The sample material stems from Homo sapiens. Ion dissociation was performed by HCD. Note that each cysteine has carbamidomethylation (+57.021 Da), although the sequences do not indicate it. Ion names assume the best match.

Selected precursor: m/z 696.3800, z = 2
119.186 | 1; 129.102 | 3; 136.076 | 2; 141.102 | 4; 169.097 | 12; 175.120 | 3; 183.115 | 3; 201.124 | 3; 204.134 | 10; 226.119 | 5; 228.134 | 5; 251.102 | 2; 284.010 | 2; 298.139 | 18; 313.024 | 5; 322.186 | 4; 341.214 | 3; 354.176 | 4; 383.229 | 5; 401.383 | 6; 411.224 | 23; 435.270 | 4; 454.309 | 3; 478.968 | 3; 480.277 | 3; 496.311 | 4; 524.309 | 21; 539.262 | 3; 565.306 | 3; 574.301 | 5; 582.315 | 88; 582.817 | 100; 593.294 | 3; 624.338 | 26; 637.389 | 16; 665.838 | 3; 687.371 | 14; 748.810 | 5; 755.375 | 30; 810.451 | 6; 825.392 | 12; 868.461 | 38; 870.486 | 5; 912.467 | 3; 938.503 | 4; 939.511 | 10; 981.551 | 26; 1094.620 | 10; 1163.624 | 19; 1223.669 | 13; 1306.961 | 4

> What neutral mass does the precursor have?
First m/z − 1.00728, then × 2: 1390.745 Da.

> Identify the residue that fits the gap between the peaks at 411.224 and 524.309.
The residue mass of leucine or isoleucine (L/I) is 113.084, which matches the gap of 113.085.

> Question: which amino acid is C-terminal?
K, lysine.

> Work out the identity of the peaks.
y2 +GK 204.134, y4 +YL 480.277, y6 +GS 624.338, y7 +M 755.375, y8 +L 868.461, y9 +L 981.551, y10 +L 1094.620, y11 +E 1223.669, b2 +PA 169.097, b3 +E 298.139, b4 +L 411.224, b5 +L 524.309, b6 +L 637.389, y1-H2O 129.102, a2 141.102, a4 383.229, a5 496.311, p-H2O 2+ 687.371, internal SY 251.102, Imm-Y 136.076

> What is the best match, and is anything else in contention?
{"PAELLLMGSYLGK": "fairly confident"}